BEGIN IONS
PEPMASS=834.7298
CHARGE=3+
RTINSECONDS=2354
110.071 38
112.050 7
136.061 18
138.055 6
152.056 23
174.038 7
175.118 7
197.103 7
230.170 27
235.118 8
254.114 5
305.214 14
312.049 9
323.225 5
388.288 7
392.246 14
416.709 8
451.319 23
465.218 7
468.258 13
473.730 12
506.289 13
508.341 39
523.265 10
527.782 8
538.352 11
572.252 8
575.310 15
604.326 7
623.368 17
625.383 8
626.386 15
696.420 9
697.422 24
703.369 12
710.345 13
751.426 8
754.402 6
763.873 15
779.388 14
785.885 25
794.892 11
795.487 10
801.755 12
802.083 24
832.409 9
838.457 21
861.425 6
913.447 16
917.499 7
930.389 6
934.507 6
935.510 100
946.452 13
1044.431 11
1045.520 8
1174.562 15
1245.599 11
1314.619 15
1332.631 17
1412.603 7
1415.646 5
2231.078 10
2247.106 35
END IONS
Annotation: 451.319 [y1 +K[TMTpro]], 508.341 [y2 +G], 623.368 [y3 +D], 751.426 [y4 +Q], 838.457 [y5 +S], 935.510 [y6 +P], 468.258 [y6++], 392.246 [b1 +[TMTpro]-S], 506.289 [b2 +N], 930.389 [b5 +S[Phospho]QE], 1044.431 [b6 +N], 917.499 [y6-H2O], 527.782 [y7-H2O++], 575.310 [b3-H3PO4], 703.369 [b4-H3PO4], 832.409 [b5-H3PO4], 946.452 [b6-H3PO4], 1045.520 [b7-H3PO4], 1174.562 [b8-H3PO4], 1245.599 [b9-H3PO4], 1332.631 [b10-H3PO4], 1412.603 [b10-H2O], 235.118 [int HP], 110.071 [imm H], 305.214 [intact tag]
Top candidate: [TMTpro]-SNS[Phospho]QENVEASHPSQDGK[TMTpro]
Confidence: 0.99
Mods: a TMTpro tag on the N-terminus, phosphorylation on S3 and a TMTpro tag on K17
Explained intensity: 49%
Protein match: Amyloid-beta A4 precursor protein-binding family A member 1 (Apba1, B2RUJ5)
Residues: 571-587
Measured neutral mass: 2501.168 Da

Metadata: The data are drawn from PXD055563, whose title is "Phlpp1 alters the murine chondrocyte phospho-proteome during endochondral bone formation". The analysed material came from Mus musculus. Sample conditions: material: chondrocytes; extract: phosphopeptide enriched (Fe-NTA); fraction: 07. Proteins were proteolysed with trypsin. The measurements were made on Orbitrap Fusion Lumos.